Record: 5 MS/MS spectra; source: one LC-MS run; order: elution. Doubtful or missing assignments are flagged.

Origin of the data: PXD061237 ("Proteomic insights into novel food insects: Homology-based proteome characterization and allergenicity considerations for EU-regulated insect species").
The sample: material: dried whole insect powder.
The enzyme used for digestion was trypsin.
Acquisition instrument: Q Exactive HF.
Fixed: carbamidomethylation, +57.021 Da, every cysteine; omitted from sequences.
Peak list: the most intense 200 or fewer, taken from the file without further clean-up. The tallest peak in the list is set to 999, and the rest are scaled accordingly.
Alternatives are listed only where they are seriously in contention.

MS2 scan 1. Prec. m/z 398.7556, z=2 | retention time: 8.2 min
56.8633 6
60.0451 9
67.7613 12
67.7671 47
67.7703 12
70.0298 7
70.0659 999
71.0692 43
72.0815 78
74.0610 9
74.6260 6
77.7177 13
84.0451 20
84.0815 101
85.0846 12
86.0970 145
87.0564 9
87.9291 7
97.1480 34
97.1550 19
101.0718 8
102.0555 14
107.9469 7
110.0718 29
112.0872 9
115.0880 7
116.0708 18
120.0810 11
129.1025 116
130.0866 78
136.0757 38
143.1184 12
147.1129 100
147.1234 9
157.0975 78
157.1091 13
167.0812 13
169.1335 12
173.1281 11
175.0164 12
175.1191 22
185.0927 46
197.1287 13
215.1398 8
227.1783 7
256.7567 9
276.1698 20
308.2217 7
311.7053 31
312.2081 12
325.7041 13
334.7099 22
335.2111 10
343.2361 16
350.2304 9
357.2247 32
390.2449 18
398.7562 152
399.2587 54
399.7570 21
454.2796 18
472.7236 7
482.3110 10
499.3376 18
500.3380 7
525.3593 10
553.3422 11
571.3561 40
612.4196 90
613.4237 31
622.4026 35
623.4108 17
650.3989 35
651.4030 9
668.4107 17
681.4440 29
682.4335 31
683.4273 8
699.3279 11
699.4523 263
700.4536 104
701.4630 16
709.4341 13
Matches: not identified

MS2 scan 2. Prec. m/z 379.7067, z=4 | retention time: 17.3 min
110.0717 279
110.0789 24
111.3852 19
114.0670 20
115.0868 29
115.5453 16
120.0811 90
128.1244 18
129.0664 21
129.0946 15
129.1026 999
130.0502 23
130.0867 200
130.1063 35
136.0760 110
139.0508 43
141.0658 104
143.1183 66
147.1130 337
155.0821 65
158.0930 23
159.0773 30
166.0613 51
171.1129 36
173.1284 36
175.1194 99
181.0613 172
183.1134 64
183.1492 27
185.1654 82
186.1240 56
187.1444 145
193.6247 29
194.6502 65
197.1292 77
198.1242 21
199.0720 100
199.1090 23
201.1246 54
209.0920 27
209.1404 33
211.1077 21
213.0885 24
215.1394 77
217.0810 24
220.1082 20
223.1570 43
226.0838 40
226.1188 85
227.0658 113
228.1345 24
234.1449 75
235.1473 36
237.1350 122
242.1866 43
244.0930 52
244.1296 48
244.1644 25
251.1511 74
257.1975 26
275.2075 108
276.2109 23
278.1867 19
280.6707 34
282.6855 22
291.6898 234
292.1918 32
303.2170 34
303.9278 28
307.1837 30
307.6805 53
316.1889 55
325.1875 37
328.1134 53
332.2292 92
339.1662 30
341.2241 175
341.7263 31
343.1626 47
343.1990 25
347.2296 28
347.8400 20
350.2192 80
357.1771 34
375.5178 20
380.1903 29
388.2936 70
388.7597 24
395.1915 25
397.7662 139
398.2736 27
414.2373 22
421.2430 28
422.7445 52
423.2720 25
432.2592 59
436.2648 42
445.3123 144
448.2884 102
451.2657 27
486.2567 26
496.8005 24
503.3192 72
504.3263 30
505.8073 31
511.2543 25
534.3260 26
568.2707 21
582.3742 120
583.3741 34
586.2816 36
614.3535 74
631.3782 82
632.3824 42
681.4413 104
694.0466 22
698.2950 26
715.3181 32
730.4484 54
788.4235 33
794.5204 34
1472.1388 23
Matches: no peptide assigned

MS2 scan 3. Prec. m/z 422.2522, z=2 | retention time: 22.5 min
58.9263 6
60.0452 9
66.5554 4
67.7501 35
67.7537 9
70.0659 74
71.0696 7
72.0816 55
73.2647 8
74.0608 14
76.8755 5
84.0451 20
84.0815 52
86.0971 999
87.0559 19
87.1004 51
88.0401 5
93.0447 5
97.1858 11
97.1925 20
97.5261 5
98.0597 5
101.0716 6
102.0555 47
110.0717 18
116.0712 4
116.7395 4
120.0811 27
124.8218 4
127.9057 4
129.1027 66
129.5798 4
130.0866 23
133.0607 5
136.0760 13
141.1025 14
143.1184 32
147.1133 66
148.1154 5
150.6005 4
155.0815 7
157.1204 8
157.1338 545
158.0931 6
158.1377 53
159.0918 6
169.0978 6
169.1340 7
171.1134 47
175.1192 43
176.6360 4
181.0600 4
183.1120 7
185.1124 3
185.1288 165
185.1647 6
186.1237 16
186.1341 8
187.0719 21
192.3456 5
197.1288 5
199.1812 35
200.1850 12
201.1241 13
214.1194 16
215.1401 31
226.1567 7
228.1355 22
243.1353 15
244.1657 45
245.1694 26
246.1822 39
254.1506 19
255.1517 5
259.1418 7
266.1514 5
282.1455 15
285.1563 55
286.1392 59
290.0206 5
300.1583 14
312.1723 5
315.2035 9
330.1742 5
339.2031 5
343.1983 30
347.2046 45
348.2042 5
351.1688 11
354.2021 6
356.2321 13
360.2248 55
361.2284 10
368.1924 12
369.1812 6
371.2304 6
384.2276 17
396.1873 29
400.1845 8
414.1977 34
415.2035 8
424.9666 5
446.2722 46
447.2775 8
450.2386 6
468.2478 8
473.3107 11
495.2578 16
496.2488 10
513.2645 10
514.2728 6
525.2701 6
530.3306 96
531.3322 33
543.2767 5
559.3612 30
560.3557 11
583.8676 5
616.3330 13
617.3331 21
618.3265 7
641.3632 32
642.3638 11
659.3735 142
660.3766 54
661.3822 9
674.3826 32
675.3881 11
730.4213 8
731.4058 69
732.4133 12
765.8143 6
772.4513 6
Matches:
* ALEGINVK (0.95)
Theoretical neutral mass: 842.4862 Da
Protein match: Large ribosomal subunit protein P1 (HERILL_LOCUS2955, A0A7R8YPS7)
Position in protein: 50-57
Peak annotations: imm(L/I) at 86.0971, a2 at 157.1338, b2 at 185.1288, y6 at 659.3735, y5 at 530.3306, y1 at 147.1133, y1-H2O at 129.1027, imm(V) at 72.0816, internal GIN at 285.1563, y3 at 360.2248, y6 isotope at 660.3766, a2 isotope at 158.1377, imm(K-NH3) at 84.0815, imm(L/I) isotope at 87.1004, imm(E) at 102.0555, y2 at 246.1822, internal EGIN at 414.1977, y5 isotope at 531.3322, y6-H2O at 641.3632, internal LE-CO at 215.1401, y3-NH3 at 343.1983, y1-NH3 at 130.0866, internal IN at 228.1355, internal EG at 187.0719, imm(E-H2O) at 84.0451, imm(N) at 87.0559, internal GINV at 384.2276, internal NV at 214.1194, internal NV-CO at 186.1237, internal LE at 243.1353, internal LEG-H2O at 282.1455, internal LEG at 300.1583, y6-H2O isotope at 642.3638, y4 at 473.3107, y3 isotope at 361.2284, y6 2nd isotope at 661.3822, internal EGIN isotope at 415.2035, b2 isotope at 186.1341, y7 at 772.4513, y1 isotope at 148.1154
Probable co-eluting peptide: LGDLVATR, 2+, precursor 422.75. Ions: b2 at 171.1134, y1 at 175.1192, b3 at 286.1392, y3 at 347.2046, y4 at 446.2722, y5 at 559.3612, y6 at 674.3826, y7 at 731.4058

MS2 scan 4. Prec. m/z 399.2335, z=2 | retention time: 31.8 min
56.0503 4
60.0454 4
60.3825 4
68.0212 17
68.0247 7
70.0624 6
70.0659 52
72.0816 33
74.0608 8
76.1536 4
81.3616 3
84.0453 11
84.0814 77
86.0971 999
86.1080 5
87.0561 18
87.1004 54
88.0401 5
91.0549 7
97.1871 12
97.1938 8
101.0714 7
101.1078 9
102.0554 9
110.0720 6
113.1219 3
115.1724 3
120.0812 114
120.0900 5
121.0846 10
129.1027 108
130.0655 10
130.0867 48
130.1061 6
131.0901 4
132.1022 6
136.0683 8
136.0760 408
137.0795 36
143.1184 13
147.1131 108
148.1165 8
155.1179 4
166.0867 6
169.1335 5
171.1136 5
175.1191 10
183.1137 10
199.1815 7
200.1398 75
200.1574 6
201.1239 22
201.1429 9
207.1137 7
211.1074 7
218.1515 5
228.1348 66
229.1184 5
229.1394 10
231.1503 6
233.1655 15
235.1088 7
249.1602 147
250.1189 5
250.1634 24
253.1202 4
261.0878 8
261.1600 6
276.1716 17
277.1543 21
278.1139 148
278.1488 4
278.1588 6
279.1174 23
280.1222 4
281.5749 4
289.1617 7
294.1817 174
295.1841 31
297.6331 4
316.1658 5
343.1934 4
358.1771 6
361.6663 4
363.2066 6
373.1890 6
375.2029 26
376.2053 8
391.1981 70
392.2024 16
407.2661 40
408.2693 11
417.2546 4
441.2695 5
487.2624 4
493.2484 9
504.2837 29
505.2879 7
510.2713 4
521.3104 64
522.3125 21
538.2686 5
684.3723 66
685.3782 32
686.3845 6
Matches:
* LYGGFIK (0.40)
Peak annotations: imm(L/I) at 86.0971, imm(Y) at 136.0760, internal YGG at 278.1139, a2 at 249.1602, imm(F) at 120.0812, y1-H2O at 129.1027, y1 at 147.1131, imm(K-NH3) at 84.0814, b4 at 391.1981, y6 at 684.3723, y5 at 521.3104, imm(L/I) isotope at 87.1004, y1-NH3 at 130.0867, y3 at 407.2661, imm(Y) isotope at 137.0795, y6 isotope at 685.3782, y5-NH3 at 504.2837, internal GGFI at 375.2029, a2 isotope at 250.1634, internal YGG isotope at 279.1174, b2 at 277.1543, y5 isotope at 522.3125, b4 isotope at 392.2024, y3 isotope at 408.2693, imm(F) isotope at 121.0846, imm(K) at 101.1078, internal GGFI isotope at 376.2053, y1 isotope at 148.1165, y5-NH3 isotope at 505.2879, b4-H2O at 373.1890, y6 2nd isotope at 686.3845, y1-H2O isotope at 130.1061, b2 isotope at 278.1588, y5++ at 261.1600, b3-H2O at 316.1658, b5 at 538.2686, y1-NH3 isotope at 131.0901, a5 at 510.2713, internal YGG 2nd isotope at 280.1222

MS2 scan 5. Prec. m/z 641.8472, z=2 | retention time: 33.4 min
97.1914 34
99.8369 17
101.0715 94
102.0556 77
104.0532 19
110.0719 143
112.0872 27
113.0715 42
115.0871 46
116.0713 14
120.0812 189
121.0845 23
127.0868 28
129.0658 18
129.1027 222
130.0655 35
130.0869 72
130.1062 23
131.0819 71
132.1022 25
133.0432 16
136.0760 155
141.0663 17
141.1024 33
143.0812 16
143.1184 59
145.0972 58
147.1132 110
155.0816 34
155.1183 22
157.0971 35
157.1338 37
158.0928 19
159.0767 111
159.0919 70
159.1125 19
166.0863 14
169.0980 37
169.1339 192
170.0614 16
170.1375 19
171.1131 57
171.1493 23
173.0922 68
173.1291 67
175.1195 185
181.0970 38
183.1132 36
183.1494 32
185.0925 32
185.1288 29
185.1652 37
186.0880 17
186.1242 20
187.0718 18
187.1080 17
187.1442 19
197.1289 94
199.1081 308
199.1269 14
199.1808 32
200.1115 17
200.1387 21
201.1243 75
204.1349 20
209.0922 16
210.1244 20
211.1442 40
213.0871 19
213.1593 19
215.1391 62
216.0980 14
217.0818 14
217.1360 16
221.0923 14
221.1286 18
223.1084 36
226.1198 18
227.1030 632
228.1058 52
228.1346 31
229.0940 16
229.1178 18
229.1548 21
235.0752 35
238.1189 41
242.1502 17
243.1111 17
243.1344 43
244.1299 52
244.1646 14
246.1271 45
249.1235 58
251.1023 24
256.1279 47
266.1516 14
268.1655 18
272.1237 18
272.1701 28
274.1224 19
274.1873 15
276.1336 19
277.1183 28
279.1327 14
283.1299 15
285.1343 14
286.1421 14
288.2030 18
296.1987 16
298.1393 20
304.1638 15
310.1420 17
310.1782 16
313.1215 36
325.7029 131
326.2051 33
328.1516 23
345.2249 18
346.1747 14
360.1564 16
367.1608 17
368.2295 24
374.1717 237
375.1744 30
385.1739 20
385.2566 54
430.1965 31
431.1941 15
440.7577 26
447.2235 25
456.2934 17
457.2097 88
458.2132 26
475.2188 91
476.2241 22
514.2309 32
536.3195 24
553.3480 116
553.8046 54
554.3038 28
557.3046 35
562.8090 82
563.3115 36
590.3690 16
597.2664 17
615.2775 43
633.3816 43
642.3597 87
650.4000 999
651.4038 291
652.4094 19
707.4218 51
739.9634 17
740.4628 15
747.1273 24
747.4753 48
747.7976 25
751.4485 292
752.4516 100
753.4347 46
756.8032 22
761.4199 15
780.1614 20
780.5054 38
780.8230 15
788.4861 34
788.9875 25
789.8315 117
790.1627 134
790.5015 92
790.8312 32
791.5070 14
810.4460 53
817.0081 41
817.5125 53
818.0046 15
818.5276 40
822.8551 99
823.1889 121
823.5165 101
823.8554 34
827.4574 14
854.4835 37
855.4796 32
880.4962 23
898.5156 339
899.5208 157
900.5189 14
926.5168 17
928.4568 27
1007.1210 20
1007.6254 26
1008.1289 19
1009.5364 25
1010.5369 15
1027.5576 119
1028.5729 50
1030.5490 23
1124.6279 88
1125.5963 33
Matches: unknown